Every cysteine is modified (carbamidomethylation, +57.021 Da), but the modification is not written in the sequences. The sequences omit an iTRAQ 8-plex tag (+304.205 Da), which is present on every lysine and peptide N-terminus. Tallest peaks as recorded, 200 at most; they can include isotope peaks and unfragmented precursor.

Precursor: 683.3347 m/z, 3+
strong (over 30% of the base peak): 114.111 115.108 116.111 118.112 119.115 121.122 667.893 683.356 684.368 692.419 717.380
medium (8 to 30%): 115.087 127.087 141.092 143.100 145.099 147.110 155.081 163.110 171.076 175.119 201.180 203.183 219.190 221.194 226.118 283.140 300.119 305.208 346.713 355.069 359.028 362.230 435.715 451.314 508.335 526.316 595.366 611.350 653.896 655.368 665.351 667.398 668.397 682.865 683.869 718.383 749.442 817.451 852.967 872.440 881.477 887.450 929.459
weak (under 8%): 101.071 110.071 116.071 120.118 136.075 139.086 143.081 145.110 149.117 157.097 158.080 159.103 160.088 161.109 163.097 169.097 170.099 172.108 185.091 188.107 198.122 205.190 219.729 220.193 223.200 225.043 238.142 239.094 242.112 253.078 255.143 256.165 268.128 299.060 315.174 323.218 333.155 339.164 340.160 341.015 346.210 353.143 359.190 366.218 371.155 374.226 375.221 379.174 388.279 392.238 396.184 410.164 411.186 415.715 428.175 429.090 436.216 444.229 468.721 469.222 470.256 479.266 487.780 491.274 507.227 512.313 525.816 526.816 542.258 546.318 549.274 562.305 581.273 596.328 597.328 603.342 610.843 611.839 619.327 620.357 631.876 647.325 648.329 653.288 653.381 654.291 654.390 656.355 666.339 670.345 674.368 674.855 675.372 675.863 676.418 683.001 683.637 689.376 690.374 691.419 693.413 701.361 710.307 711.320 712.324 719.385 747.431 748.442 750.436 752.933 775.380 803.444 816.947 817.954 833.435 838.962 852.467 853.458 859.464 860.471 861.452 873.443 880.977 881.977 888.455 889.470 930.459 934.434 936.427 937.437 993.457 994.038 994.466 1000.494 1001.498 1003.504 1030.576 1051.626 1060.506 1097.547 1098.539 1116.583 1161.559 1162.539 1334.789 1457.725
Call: GP(ox)AGNP(ox)GPAGPQGFQGM(ox)R, probability 40%
Peak labels: 101.071 imm(Q), 114.111 tag reporter, 115.108 tag reporter, 116.111 tag reporter, 118.112 tag reporter, 119.115 tag reporter, 120.118 tag reporter, 121.122 tag reporter, 175.119 y1, 315.174 y3-CH4SO, 362.230 b1, 379.174 y3, 468.721 y8(2+), 469.222 y8(2+)+i, 507.227 y4, 546.318 b3, 549.274 y11-CH4SO(2+), 581.273 y11(2+), 603.342 b4, 647.325 y6-CH4SO, 648.329 y6-CH4SO+i, 711.320 y6, 712.324 y6+i, 717.380 b5, 718.383 b5+i, 719.385 b5+2i, 775.380 y7-CH4SO, 872.440 y8-CH4SO, 873.443 y8-CH4SO+i, 887.450 b7, 888.455 b7+i, 929.459 y9-CH4SO, 930.459 y9-CH4SO+i, 936.427 y8, 937.437 y8+i, 993.457 y9, 994.466 y9+i, 1000.494 y10-CH4SO, 1001.498 y10-CH4SO+i, 1097.547 y11-CH4SO, 1161.559 y11

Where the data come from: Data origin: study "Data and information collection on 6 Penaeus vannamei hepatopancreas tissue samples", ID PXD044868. The specimen is from Penaeus vannamei. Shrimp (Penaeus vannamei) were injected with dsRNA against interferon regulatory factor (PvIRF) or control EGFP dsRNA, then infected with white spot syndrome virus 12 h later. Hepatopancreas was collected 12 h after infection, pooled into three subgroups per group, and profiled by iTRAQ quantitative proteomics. Recorded for this sample: material: hepatopancreas; treatment: white spot syndrome virus infection; time: 12 h post infection. The peptides result from digestion with trypsin. Analysis was carried out on Q Exactive HF.